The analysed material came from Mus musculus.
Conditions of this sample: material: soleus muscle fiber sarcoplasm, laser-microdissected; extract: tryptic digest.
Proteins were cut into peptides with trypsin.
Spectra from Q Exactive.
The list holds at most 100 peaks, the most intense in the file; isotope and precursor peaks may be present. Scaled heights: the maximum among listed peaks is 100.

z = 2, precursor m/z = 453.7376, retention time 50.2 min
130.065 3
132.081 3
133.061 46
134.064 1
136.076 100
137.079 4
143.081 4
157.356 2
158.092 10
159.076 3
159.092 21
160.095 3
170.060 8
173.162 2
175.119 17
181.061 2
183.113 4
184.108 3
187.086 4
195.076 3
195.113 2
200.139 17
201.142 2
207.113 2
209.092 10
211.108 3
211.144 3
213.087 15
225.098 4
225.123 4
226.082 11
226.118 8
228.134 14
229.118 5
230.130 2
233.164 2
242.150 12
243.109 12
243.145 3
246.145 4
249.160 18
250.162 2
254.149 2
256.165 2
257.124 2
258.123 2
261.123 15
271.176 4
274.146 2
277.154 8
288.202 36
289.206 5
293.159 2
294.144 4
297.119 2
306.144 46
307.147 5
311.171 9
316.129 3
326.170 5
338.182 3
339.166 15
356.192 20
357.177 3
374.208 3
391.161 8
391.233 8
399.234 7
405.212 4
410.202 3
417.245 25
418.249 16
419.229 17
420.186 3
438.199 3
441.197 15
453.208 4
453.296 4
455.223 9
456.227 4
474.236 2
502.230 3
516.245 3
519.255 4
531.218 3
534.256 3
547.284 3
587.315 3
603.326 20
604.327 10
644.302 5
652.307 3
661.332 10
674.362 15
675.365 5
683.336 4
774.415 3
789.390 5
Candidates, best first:
- AAYLQNLN	0.95
Modifications: none | Calculated mass: 905.4607 Da | Precursor mass error: -0.0 ppm | Backbone bonds with an ion: 6 of 7 | Protein match: Myosin-1 (Myh1, Q5SX40) | Protein positions: 387-394 | Species: Mus musculus | Precursor neutral mass: 905.461 Da
Peak labels: 133.06: y1; 134.06: y1 13C; 136.08: immonium Y; 137.08: immonium Y 13C; 143.08: b2; 228.13: y2-H2O; 229.12: y2-NH3; 246.15: y2; 306.14: b3; 307.15: b3 13C; 356.19: int LQN; 391.23: a4; 405.21: int YLQ; 419.23: b4; 519.26: int YLQN; 547.28: b5; 644.30: b6-NH3; 661.33: b6; 774.42: b7